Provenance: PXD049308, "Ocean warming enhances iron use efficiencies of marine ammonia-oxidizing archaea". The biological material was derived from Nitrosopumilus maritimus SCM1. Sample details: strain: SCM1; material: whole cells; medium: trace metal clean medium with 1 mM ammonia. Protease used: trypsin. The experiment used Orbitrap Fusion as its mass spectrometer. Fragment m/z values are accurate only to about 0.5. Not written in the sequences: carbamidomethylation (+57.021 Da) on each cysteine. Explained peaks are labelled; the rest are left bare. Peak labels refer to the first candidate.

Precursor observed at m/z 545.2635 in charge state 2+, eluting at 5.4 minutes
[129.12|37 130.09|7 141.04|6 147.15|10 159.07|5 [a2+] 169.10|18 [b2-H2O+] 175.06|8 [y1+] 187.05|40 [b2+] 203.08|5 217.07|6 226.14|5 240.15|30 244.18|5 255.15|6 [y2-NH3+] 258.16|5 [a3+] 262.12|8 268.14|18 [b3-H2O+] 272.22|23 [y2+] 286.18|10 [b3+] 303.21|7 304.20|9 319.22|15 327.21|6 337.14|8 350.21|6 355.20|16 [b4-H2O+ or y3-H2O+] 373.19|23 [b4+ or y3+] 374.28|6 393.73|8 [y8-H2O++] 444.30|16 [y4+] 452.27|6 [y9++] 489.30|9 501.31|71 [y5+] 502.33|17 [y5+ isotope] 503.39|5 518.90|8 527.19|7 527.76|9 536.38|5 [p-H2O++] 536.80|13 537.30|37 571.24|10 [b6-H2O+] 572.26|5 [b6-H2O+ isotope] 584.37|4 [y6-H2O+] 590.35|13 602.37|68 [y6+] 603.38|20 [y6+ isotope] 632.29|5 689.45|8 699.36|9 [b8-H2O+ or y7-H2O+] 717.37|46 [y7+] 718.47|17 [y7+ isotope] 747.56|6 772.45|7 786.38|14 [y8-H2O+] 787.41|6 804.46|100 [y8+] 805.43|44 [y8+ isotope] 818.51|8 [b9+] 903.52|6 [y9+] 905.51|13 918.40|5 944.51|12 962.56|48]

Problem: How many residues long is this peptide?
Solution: Residues: 11.

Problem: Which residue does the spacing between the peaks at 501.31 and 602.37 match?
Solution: A gap of 101.06 fits threonine (T), residue mass 101.05.

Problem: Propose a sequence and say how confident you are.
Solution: EGVSDTGATPR
Estimated confidence: 99%
Alternatives: -